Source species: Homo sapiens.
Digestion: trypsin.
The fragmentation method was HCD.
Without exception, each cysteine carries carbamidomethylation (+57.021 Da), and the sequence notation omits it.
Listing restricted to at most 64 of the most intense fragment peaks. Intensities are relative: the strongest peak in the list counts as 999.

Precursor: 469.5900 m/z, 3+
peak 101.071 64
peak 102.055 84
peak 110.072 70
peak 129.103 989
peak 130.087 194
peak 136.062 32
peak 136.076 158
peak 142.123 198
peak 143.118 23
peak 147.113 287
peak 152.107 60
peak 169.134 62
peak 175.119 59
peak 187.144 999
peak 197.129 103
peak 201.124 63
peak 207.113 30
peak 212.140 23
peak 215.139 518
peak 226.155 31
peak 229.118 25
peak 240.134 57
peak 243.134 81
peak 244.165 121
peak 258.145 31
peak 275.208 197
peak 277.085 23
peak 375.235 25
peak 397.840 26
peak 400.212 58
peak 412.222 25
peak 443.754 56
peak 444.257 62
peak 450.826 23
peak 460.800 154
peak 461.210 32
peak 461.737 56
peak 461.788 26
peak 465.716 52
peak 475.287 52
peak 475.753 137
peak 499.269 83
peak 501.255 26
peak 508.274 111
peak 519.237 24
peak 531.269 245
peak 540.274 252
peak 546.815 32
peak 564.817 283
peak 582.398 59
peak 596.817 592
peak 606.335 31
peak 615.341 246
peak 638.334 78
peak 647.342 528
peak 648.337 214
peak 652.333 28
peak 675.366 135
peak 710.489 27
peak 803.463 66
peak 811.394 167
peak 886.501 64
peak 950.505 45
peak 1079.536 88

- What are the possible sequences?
  ITIEM(ox)KAEAEKK
Conf.: 99%

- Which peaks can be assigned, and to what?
  imm(E) 102.055
y1-H2O 129.103
y1-NH3 130.087
y1 147.113
a2 187.144
b2-H2O 197.129
b2 215.139
int. EK-H2O 240.134
int. IE 243.134
int. EK 258.145
y2 275.208
int. EM(ox) 277.085
y8-CH4SO++ 443.754
y8-CH4SO++ isotope 444.257
y4 475.287
y8++ 475.753
y9-CH4SO++ 508.274
y9-H2O++ 531.269
y9++ 540.274
y10-CH4SO++ 564.817
y10++ 596.817
y11-CH4SO++ 615.341
y11-H2O++ 638.334
y11++ 647.342
y6 675.366
y7 803.463
y8-CH4SO 886.501
y8 950.505
y9 1079.536

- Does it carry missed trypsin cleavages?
  Missed cleavages: 2; C-terminal to K6 and K11.

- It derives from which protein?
  DNA topoisomerase 2-alpha (TOP2A, P11388), residues 1223 to 1234.

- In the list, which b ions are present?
  b2.

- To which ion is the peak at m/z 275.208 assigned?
  The ion at m/z 275.208 is y2, corresponding to the last 2 residues (KK), charge 1+.